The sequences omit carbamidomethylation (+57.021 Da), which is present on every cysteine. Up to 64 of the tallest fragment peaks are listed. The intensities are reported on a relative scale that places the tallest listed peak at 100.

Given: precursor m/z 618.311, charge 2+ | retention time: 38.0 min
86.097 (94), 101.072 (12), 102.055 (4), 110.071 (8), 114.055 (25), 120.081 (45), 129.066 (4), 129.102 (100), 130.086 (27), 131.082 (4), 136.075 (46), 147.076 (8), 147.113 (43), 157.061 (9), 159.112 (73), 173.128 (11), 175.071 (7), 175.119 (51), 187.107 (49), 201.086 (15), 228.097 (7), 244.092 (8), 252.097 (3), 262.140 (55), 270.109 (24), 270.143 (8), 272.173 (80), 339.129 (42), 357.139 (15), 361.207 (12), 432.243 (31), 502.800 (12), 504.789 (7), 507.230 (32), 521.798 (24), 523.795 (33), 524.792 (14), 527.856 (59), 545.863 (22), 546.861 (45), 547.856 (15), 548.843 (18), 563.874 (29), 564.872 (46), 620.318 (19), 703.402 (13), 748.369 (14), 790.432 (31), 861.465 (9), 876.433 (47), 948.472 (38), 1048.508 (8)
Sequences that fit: {"[Acetyl]-ASSSASATVAVDK": 0.99}
Modified residues: acetylation on the N-terminus; Theoretical neutral mass: 1234.6041 Da; Explained intensity: 28%; Cleavages seen: 9 of 12; Neutral mass: 1234.607 Da; Residues the ladder does not order: A7-V9
Peak labels: y1 (147.113), y2 (262.140), y3 (361.207), y4 (432.243), y7 (703.402), y8 (790.432), y9 (861.465), b1 (114.055), b2 (201.086), y1-H2O (129.102), y1-NH3 (130.086), b3-H2O (270.109), b4-H2O (357.139)

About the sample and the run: Species of origin: Arabidopsis thaliana. The study sought candidate interactors of post-Golgi Rab GTPases in Arabidopsis roots. GFP-tagged RAB-A5c, RAB-A2a and RAB-G3f were pulled down with anti-GFP beads from crosslinked microsomes, with untagged wild-type Col-0 plants as control, about three replicates per line. Interactor lists were ranked by comparing the proteomes. The proteins were cleaved with trypsin. The instrument was Q Exactive.